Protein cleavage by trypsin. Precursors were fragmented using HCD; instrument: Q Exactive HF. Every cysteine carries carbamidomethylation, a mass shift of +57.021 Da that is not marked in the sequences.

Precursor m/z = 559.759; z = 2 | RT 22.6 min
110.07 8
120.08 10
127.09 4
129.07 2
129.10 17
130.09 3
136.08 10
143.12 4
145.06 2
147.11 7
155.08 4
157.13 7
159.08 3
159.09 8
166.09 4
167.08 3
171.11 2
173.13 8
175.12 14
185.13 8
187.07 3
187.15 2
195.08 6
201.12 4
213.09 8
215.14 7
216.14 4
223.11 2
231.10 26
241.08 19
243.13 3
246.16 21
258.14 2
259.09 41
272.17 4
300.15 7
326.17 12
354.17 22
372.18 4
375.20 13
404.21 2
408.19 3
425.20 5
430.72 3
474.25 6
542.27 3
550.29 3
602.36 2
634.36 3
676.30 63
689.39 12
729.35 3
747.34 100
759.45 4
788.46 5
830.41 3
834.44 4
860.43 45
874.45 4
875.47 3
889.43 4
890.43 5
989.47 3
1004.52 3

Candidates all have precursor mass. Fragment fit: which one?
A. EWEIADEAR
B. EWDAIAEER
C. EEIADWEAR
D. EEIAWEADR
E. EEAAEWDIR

C, namely EEIADWEAR.

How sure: secure
Peak labels: 157.13 int(IA-CO), 159.08 int(AD-CO), 159.09 imm. W, 175.12 y1, 185.13 int(IA), 187.07 int(AD), 215.14 int(EI-CO), 231.10 a2, 241.08 b2-H2O, 243.13 int(EI), 246.16 y2, 259.09 b2, 300.15 int(IAD), 354.17 b3-H2O, 372.18 b3, 375.20 y3, 425.20 b4-H2O, 430.72 y7²⁺, 676.30 y5, 747.34 y6, 860.43 y7, 989.47 y8